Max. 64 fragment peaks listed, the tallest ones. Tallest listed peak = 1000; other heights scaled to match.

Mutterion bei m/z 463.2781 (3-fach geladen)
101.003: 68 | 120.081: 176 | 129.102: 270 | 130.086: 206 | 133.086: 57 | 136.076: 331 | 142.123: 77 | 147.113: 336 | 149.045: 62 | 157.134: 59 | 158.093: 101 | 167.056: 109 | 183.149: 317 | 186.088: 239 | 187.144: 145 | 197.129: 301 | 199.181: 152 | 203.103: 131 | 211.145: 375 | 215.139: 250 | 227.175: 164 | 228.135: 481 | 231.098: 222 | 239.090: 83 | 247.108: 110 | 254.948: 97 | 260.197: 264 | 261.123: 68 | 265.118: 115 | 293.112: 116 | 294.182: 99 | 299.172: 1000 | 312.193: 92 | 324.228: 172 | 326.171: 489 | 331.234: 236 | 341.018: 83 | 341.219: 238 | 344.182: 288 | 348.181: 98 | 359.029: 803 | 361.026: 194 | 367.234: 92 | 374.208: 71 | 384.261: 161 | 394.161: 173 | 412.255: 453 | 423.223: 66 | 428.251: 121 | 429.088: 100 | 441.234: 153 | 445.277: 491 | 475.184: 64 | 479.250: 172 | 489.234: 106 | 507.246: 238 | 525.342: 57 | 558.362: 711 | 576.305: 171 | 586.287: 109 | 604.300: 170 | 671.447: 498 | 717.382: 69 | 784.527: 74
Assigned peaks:
m/z 147.113: y1 +K
m/z 260.197: y2 +I
m/z 331.234: y3 +A
m/z 445.277: y4 +N
m/z 558.362: y5 +I
m/z 671.447: y6 +I
m/z 784.527: y7 +L
m/z 215.139: b2 +LT
m/z 344.182: b3 +E
m/z 507.246: b4 +Y
m/z 604.300: b5 +P
m/z 717.382: b6 +L
m/z 129.102: y1-H2O
m/z 130.086: y1-NH3
m/z 428.251: y4-NH3
m/z 197.129: b2-H2O
m/z 326.171: b3-H2O
m/z 489.234: b4-H2O
m/z 586.287: b5-H2O
m/z 187.144: a2
m/z 479.250: a4
m/z 576.305: a5
m/z 158.093: internal NA-CO
m/z 183.149: internal PL-CO
m/z 186.088: internal NA
m/z 199.181: internal LI-CO
m/z 203.103: internal TE-CO
m/z 211.145: internal PL
m/z 227.175: internal LI
m/z 228.135: internal IN
m/z 231.098: internal TE
m/z 261.123: internal YP
m/z 265.118: internal EY-CO
m/z 293.112: internal EY
m/z 299.172: internal INA
m/z 324.228: internal PLI
m/z 341.219: internal IIN
m/z 374.208: internal YPL
m/z 394.161: internal TEY
m/z 412.255: internal IINA
m/z 136.076: immonium Y
ID: LTEYPLIINAIK, probability 99%
Modified residues: none | Molecular formula: C66H110N14O18 | Precursor error: +0.2 ppm | Share of listed intensity explained: 78% | Bonds covered: 10 of 11 | Protein match: Probable C-mannosyltransferase DPY19L2 (DPY19L2, Q6NUT2) | Organism: Homo sapiens | Order not fixed by the main ion series: L1-T2

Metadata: Organism(s): Homo sapiens. The sample: material: ejaculated spermatozoa. Cleaved with trypsin. Precursor fragmentation: HCD.